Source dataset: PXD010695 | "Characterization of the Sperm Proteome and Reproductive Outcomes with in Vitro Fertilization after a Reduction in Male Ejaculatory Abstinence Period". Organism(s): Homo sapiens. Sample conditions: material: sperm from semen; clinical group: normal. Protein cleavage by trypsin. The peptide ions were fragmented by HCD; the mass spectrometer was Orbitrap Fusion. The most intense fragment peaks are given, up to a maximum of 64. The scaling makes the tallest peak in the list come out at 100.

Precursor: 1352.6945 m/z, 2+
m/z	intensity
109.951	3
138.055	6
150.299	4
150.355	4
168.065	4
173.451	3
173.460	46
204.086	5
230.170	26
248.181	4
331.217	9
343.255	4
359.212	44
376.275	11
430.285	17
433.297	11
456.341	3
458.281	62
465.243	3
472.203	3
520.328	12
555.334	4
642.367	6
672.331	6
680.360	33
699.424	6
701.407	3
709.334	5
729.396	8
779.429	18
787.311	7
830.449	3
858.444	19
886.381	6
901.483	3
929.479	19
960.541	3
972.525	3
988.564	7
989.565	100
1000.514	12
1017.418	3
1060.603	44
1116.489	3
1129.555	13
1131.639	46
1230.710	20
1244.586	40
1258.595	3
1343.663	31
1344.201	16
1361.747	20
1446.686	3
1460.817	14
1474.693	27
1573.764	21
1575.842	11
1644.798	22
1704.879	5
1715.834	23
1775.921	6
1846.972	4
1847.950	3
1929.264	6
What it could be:
- (+229.16)-EVPSSEAAEDVMVAAPLVC(+57.02)SGK(+229.16) (confidence 99%)
Mods: a TMT 6/10/11-plex tag on the N-terminus, carbamidomethylation on C19 and a TMT 6/10/11-plex tag on K22 | Explained intensity: 83% | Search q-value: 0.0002 | Source protein: Calcium-binding tyrosine phosphorylation-regulated protein (CABYR, O75952) | Location: 208-229 | Species: Homo sapiens | Observed mass: 2703.374 Da | Order not fixed by the main ion series: P16-L17
Peak assignments:
230.170 intact tag
331.217 a1
359.212 b1
376.275 y1
430.285 a2
433.297 y2
458.281 b2
472.203 int PSSEA
520.328 y3
555.334 b3
642.367 b4
680.360 y4
701.407 a5
729.396 b5
779.429 y5
830.449 a6
858.444 b6
901.483 a7
929.479 b7
972.525 a8
989.565 y7
1000.514 b8
1060.603 y8
1129.555 b9
1131.639 y9
1230.710 y10
1244.586 b10
1343.663 b11
1361.747 y11
1460.817 y12
1474.693 b12
1573.764 b13
1575.842 y13
1644.798 b14
1704.879 y14
1715.834 b15
1775.921 y15
1846.972 y16